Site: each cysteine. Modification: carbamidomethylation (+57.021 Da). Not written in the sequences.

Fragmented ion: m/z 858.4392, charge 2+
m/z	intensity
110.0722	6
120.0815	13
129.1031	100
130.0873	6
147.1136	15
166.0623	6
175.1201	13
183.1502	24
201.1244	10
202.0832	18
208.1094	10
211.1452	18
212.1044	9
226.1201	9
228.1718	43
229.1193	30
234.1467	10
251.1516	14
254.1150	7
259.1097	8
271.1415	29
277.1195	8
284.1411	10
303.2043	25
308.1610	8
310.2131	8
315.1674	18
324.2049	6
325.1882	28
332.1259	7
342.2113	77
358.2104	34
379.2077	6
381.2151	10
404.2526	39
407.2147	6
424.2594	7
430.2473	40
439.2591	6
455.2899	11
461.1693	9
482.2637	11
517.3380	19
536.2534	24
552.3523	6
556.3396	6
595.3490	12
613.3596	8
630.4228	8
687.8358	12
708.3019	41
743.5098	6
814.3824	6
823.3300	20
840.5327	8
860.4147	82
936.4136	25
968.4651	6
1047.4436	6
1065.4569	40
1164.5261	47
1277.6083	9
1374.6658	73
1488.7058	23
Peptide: VKNPIVELDGDEMTR (almost certain, 99%)
Molecular formula: C72H122N20O26S
Calculated mass: 1714.8560 Da
Mass error: +4.6 ppm
Intensity explained: 47%
Bond coverage: 10 of 14
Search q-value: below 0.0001
Species: Candida albicans
Stretches of unproven order: V1-K2, G10-D11, E12-T14
Peak identities: 175.1201 = y1 | 536.2534 = y4 | 708.3019 = y6 | 823.3300 = y7 | 936.4136 = y8 | 1065.4569 = y9 | 1164.5261 = y10 | 1277.6083 = y11 | 1374.6658 = y12 | 687.8358 = y12(2+) | 1488.7058 = y13 | 228.1718 = b2 | 342.2113 = b3 | 552.3523 = b5 | 1047.4436 = y9-18 | 211.1452 = b2-17 | 324.2049 = b3-18 | 325.1882 = b3-17 | 201.1244 = int VE-28 | 212.1044 = int NP | 229.1193 = int VE | 310.2131 = int PIV | 424.2594 = int NPIV | 439.2591 = int PIVE | 455.2899 = int IVEL

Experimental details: Organism(s): Candida albicans. The sample: material: isolated mitochondria; extract: FASP trypsin digest. Proteins were subjected to digestion with trypsin. Instrument: LTQ Orbitrap Elite; fragmentation: HCD.